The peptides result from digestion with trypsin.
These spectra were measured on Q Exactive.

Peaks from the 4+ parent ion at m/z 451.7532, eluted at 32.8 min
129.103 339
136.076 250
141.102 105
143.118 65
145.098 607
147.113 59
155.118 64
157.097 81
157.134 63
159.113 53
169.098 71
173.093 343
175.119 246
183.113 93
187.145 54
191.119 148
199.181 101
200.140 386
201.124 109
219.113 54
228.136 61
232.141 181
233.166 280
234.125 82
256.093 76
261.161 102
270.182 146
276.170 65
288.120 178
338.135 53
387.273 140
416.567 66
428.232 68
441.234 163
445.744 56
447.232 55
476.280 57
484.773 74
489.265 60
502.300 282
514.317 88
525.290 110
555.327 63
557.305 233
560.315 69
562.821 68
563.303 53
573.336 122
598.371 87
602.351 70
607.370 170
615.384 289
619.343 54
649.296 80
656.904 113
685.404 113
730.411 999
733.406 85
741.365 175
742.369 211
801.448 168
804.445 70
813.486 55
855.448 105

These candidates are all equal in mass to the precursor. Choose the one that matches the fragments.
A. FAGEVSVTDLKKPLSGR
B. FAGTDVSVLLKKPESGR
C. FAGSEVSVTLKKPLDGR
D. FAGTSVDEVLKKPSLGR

Option C. Ion matches (b and y): 4 for A, 7 for B, 11 for C and 3 for D.

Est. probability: 0.99
Fragment assignments: 175.119 y_1; 557.305 y_5; 232.141 y_2; 607.370 y_11^2+; 191.119 a_2; 685.404 y_6; 656.904 y_12^2+; 514.317 y_9^2+; 598.371 y_11-18^2+; 560.315 b_11^2+; 416.567 b_12^3+; 813.486 y_7; 219.113 b_2
Further peaks fit a co-eluting peptide: TADLDVLR/2 at m/z 451.75, with 173.093 b_2; 288.120 b_3; 387.273 y_3; 502.300 y_4; 615.384 y_5; 730.411 y_6; 801.448 y_7